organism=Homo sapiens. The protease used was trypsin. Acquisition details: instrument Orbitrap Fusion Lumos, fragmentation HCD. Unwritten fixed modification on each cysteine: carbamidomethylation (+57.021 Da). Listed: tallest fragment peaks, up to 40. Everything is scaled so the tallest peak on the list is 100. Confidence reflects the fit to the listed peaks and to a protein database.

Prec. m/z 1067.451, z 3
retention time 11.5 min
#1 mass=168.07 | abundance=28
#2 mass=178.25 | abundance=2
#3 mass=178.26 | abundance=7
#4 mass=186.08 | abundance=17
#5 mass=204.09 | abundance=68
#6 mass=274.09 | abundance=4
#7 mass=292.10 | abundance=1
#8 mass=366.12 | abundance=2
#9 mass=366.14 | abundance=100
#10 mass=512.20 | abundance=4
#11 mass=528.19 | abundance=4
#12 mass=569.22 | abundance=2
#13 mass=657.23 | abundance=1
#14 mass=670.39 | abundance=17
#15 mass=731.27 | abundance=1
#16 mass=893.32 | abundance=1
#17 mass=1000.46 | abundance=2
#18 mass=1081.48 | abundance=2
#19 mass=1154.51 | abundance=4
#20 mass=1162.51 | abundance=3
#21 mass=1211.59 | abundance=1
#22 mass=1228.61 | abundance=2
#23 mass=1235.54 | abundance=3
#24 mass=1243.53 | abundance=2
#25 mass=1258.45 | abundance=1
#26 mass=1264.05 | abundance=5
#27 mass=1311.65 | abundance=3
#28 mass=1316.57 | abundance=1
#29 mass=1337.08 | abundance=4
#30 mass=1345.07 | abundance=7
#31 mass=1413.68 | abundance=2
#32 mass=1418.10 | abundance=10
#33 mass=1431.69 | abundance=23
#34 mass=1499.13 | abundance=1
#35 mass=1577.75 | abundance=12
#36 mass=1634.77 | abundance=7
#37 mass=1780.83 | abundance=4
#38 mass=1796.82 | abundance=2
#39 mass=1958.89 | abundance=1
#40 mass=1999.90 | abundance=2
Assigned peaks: none
Sequence: unknown
Observed mass: 3199.331 Da